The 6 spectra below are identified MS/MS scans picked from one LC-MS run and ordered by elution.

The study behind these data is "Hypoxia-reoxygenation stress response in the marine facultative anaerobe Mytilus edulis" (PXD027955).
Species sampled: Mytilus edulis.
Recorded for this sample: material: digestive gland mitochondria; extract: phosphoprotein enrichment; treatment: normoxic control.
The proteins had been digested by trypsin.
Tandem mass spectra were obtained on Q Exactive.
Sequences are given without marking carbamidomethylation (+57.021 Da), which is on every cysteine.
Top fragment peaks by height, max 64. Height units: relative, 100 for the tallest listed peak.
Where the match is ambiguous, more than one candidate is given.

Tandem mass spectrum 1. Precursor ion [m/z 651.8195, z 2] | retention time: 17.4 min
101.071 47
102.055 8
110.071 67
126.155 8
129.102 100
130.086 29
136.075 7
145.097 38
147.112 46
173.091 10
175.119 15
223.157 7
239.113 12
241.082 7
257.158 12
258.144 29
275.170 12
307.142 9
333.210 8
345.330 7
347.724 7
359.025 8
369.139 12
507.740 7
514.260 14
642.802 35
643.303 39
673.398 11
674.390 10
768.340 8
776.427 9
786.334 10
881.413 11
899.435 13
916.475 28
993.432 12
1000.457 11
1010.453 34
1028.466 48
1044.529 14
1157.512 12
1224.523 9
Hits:
  EEQQDRLEQK: 99%
Mass error: +2.5 ppm | Share of listed intensity explained: 68% | Bonds covered: 7 of 9 | Protein's organism: Mytilus edulis | Neutral mass: 1301.624 Da | Order not shown by the fragments: Q4-D5
Peak identities:
101.071 47 Imm-Q
102.055 8 a1
110.071 67 none
126.155 8 none
129.102 100 y1-H2O
130.086 29 y1-NH3
136.075 7 none
145.097 38 none
147.112 46 y1
173.091 10 none
175.119 15 none
223.157 7 none
239.113 12 none
241.082 7 b2-H2O
257.158 12 y2-H2O
258.144 29 y2-NH3
275.170 12 y2
307.142 9 none
333.210 8 none
345.330 7 none
347.724 7 none
359.025 8 none
369.139 12 b3-H2O
507.740 7 none
514.260 14 y8-NH3++
642.802 35 precursor-H2O++
643.303 39 precursor-NH3++
673.398 11 y5
674.390 10 none
768.340 8 b6-H2O
776.427 9 none
786.334 10 b6
881.413 11 b7-H2O
899.435 13 b7
916.475 28 y7
993.432 12 none
1000.457 11 none
1010.453 34 b8-H2O
1028.466 48 b8
1044.529 14 y8
1157.512 12 none
1224.523 9 none

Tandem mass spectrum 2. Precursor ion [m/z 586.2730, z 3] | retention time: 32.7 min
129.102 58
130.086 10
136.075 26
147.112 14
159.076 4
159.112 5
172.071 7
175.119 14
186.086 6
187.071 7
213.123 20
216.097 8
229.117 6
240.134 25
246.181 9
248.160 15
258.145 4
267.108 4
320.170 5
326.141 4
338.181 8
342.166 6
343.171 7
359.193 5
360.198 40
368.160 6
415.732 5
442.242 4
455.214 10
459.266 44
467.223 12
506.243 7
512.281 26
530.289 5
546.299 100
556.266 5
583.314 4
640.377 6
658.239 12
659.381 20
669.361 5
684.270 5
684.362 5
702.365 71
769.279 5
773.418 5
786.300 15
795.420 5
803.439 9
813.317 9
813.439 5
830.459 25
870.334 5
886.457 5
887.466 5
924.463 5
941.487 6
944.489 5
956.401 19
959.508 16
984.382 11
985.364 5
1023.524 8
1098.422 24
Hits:
  LSHECGEGGGNLSVGQR: 99%
Mass error: +0.8 ppm | Share of listed intensity explained: 41% | Bonds covered: 11 of 16 | Neutral mass: 1755.797 Da | Order not shown by the fragments: L1-H3, C5-G6, G15-Q16
Peak identities:
129.102 58 none
130.086 10 none
136.075 26 none
147.112 14 none
159.076 4 GE-CO internal
159.112 5 none
172.071 7 GN internal
175.119 14 y1
186.086 6 GQ internal
187.071 7 GE internal
213.123 20 none
216.097 8 none
229.117 6 none
240.134 25 none
246.181 9 none
248.160 15 none
258.145 4 none
267.108 4 HE internal
320.170 5 b3-H2O
326.141 4 none
338.181 8 b3
342.166 6 none
343.171 7 y3-NH3
359.193 5 none
360.198 40 y3
368.160 6 none
415.732 5 none
442.242 4 y4-NH3
455.214 10 none
459.266 44 y4
467.223 12 b4
506.243 7 none
512.281 26 none
530.289 5 none
546.299 100 y5
556.266 5 none
583.314 4 none
640.377 6 none
658.239 12 none
659.381 20 y6
669.361 5 none
684.270 5 b6
684.362 5 none
702.365 71 none
769.279 5 none
773.418 5 y7
786.300 15 none
795.420 5 none
803.439 9 none
813.317 9 b7
813.439 5 none
830.459 25 none
870.334 5 b8
886.457 5 none
887.466 5 y9
924.463 5 none
941.487 6 none
944.489 5 y10
956.401 19 none
959.508 16 none
984.382 11 b10
985.364 5 none
1023.524 8 none
1098.422 24 b11

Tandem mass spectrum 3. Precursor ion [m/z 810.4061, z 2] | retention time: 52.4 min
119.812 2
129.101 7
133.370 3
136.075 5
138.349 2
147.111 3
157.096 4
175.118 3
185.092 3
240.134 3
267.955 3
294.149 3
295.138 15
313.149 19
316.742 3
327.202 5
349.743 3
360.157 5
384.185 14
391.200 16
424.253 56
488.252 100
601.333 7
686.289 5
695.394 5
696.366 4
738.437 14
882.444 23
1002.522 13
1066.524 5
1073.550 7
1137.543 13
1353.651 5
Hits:
  VAPSQASGSAYLPPM(ox)K: 90%
Mass error: -3.0 ppm | Share of listed intensity explained: 76% | Bonds covered: 7 of 15 | Protein's organism: Mytilus edulis | Neutral mass: 1618.798 Da | Order not shown by the fragments: V1-Q5, S7-Y11
Peak identities:
119.812 2 none
129.101 7 y1-H2O
133.370 3 none
136.075 5 Imm-Y
138.349 2 none
147.111 3 y1
157.096 4 PS-CO internal
175.118 3 none
185.092 3 PS internal
240.134 3 none
267.955 3 none
294.149 3 y2
295.138 15 PSQ-H2O internal
313.149 19 PSQ internal
316.742 3 none
327.202 5 y3-CH4SO
349.743 3 none
360.157 5 none
384.185 14 APSQ internal
391.200 16 y3
424.253 56 y4-CH4SO
488.252 100 y4
601.333 7 y5
686.289 5 none
695.394 5 none
696.366 4 none
738.437 14 none
882.444 23 none
1002.522 13 y10-CH4SO
1066.524 5 y10
1073.550 7 none
1137.543 13 y11
1353.651 5 none

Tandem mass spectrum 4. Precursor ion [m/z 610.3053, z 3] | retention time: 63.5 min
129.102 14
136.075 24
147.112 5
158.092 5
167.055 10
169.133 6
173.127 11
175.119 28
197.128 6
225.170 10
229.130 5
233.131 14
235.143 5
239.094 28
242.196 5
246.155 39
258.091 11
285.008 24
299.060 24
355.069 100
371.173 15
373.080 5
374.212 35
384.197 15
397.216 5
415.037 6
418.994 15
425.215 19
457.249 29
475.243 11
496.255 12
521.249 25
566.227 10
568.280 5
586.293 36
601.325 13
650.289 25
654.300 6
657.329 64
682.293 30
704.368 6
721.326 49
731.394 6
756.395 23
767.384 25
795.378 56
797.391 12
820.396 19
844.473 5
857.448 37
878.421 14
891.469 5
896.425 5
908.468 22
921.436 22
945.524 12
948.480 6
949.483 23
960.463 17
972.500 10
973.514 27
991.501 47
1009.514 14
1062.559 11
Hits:
  LSSHPCIITVAEM(ox)GAAR: 99%
Mass error: -1.7 ppm | Share of listed intensity explained: 57% | Bonds covered: 11 of 16 | Protein's organism: Mytilus edulis | Neutral mass: 1827.894 Da | Order not shown by the fragments: L1-H4, P5-C6, G14-A15
Peak identities:
129.102 14 none
136.075 24 none
147.112 5 none
158.092 5 y1-NH3
167.055 10 none
169.133 6 none
173.127 11 a2
175.119 28 y1
197.128 6 none
225.170 10 none
229.130 5 y2-NH3
233.131 14 none
235.143 5 none
239.094 28 none
242.196 5 none
246.155 39 y2
258.091 11 none
285.008 24 none
299.060 24 none
355.069 100 none
371.173 15 PCI internal
373.080 5 none
374.212 35 y4
384.197 15 none
397.216 5 a4
415.037 6 none
418.994 15 none
425.215 19 b4
457.249 29 y5-CH4SO
475.243 11 none
496.255 12 b9-H2O++
521.249 25 y5
566.227 10 none
568.280 5 none
586.293 36 y6-CH4SO
601.325 13 none
650.289 25 y6
654.300 6 a6
657.329 64 y7-CH4SO
682.293 30 b6
704.368 6 none
721.326 49 y7
731.394 6 none
756.395 23 y8-CH4SO
767.384 25 a7
795.378 56 b7
797.391 12 none
820.396 19 y8
844.473 5 none
857.448 37 y9-CH4SO
878.421 14 none
891.469 5 none
896.425 5 none
908.468 22 b8
921.436 22 y9
945.524 12 none
948.480 6 none
949.483 23 none
960.463 17 none
972.500 10 none
973.514 27 none
991.501 47 b9-H2O
1009.514 14 b9
1062.559 11 none

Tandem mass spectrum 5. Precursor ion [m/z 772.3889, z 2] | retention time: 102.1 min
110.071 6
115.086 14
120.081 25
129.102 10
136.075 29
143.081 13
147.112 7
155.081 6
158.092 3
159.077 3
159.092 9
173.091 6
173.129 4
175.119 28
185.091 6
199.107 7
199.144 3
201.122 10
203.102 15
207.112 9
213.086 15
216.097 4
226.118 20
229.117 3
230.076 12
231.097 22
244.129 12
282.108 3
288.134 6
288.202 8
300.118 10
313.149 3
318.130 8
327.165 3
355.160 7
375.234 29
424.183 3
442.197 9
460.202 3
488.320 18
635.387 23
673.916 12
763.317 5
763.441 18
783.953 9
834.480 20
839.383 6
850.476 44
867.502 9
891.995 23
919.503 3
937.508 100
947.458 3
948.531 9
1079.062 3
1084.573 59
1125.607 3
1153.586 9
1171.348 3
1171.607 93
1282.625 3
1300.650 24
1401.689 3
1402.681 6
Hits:
  AATESFSSQFLSLR: 99%
Mass error: -3.0 ppm | Share of listed intensity explained: 73% | Bonds covered: 12 of 13 | Protein's organism: Mytilus edulis | Neutral mass: 1542.763 Da | Order not shown by the fragments: none
Peak identities:
110.071 6 none
115.086 14 a2
120.081 25 Imm-F
129.102 10 none
136.075 29 none
143.081 13 b2
147.112 7 none
155.081 6 AT-H2O internal
158.092 3 y1-NH3
159.077 3 none
159.092 9 none
173.091 6 AT internal
173.129 4 LS-CO internal
175.119 28 y1
185.091 6 none
199.107 7 none
199.144 3 none
201.122 10 LS internal
203.102 15 TE-CO internal
207.112 9 none
213.086 15 TE-H2O internal
216.097 4 SQ internal
226.118 20 b3-H2O
229.117 3 none
230.076 12 none
231.097 22 TE internal
244.129 12 b3
282.108 3 none
288.134 6 none
288.202 8 y2
300.118 10 TES-H2O internal
313.149 3 none
318.130 8 TES internal
327.165 3 none
355.160 7 b4-H2O
375.234 29 y3
424.183 3 none
442.197 9 none
460.202 3 b5
488.320 18 y4
635.387 23 y5
673.916 12 none
763.317 5 b8-H2O
763.441 18 y6
783.953 9 none
834.480 20 none
839.383 6 none
850.476 44 y7
867.502 9 none
891.995 23 none
919.503 3 y8-H2O
937.508 100 y8
947.458 3 none
948.531 9 none
1079.062 3 none
1084.573 59 y9
1125.607 3 none
1153.586 9 y10-H2O
1171.348 3 none
1171.607 93 y10
1282.625 3 none
1300.650 24 y11
1401.689 3 y12
1402.681 6 none

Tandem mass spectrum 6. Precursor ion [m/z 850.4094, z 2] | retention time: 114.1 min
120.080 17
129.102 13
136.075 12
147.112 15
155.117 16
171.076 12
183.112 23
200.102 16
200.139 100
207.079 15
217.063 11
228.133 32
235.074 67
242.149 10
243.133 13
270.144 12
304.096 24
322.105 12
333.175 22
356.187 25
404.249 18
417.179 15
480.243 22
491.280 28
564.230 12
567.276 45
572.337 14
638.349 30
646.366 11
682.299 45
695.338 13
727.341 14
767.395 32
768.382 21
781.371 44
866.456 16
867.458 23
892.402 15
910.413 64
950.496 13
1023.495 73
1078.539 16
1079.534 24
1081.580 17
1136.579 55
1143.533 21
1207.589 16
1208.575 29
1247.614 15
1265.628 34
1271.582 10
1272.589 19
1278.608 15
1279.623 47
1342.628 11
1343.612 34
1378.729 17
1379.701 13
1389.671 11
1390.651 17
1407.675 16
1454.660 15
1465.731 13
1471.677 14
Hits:
  M(ox)SSLELLEVDSFGEK: 99%
Mass error: +1.2 ppm | Share of listed intensity explained: 46% | Bonds covered: 12 of 14 | Protein's organism: Mytilus edulis | Neutral mass: 1698.804 Da | Order not shown by the fragments: M1-S2, G13-E14
Peak identities:
120.080 17 Imm-F
129.102 13 y1-H2O
136.075 12 none
147.112 15 y1
155.117 16 none
171.076 12 b2-CH4SO
183.112 23 none
200.102 16 none
200.139 100 none
207.079 15 a2
217.063 11 b2-H2O
228.133 32 none
235.074 67 b2
242.149 10 none
243.133 13 LE internal
270.144 12 none
304.096 24 b3-H2O
322.105 12 b3
333.175 22 y3
356.187 25 none
404.249 18 none
417.179 15 b4-H2O
480.243 22 y4
491.280 28 none
564.230 12 b5
567.276 45 y5
572.337 14 none
638.349 30 none
646.366 11 none
682.299 45 y6
695.338 13 none
727.341 14 none
767.395 32 none
768.382 21 y14-NH3++
781.371 44 y7
866.456 16 none
867.458 23 none
892.402 15 y8-H2O
910.413 64 y8
950.496 13 none
1023.495 73 y9
1078.539 16 none
1079.534 24 none
1081.580 17 none
1136.579 55 y10
1143.533 21 none
1207.589 16 none
1208.575 29 none
1247.614 15 y11-H2O
1265.628 34 y11
1271.582 10 none
1272.589 19 none
1278.608 15 none
1279.623 47 none
1342.628 11 none
1343.612 34 none
1378.729 17 none
1379.701 13 none
1389.671 11 none
1390.651 17 none
1407.675 16 none
1454.660 15 none
1465.731 13 y13
1471.677 14 none
Another precursor seems to contribute: NIQAEEM(ox)VEFSSGLK [z=2] - 228.133 -> b2 | 404.249 -> y4 | 491.280 -> y5 | 638.349 -> y6 | 767.395 -> y7 | 866.456 -> y8 | 1271.582 -> y11